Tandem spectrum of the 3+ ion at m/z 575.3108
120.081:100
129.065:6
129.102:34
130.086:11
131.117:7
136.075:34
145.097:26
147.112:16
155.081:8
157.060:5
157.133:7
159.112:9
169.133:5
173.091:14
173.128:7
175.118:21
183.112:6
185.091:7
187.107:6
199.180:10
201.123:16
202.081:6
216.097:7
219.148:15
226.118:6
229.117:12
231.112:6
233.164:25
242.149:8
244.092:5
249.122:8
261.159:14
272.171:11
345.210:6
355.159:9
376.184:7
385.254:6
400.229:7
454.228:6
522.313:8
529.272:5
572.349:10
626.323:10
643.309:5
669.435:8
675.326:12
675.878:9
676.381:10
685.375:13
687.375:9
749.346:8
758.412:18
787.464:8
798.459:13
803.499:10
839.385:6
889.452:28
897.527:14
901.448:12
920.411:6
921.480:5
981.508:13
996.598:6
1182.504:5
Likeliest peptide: TANSPGAEVVLYHLPR
Chance of being right: 0.99
Modified residues: none
Chemical formula: C77H122N22O23
Theoretical neutral mass: 1722.9053 Da
Residues whose order the peaks leave open: T1-A2, N3-S4, P5-E8
Labelled peaks: Y immonium 136.075, a2 145.097, b2-H2O 155.081, b2 173.091, y1 175.118, int(PGA) 226.118, y2 272.171, int(PGAE) 355.159, y3 385.254, int(PGAEV) 454.228, y4 522.313, y12++ 675.878, y12++ 13C 676.381, y5 685.375, y6 798.459, y7 897.527, y8 996.598

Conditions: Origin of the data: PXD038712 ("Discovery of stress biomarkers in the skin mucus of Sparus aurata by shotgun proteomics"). The analysed material came from Sparus aurata. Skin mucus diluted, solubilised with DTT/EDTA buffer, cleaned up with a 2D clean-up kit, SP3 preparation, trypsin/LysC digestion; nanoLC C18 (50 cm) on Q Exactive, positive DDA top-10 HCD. Experimental condition: material: skin mucus; treatment: hypoxia. The sample was digested using trypsin. Acquired on Q Exactive.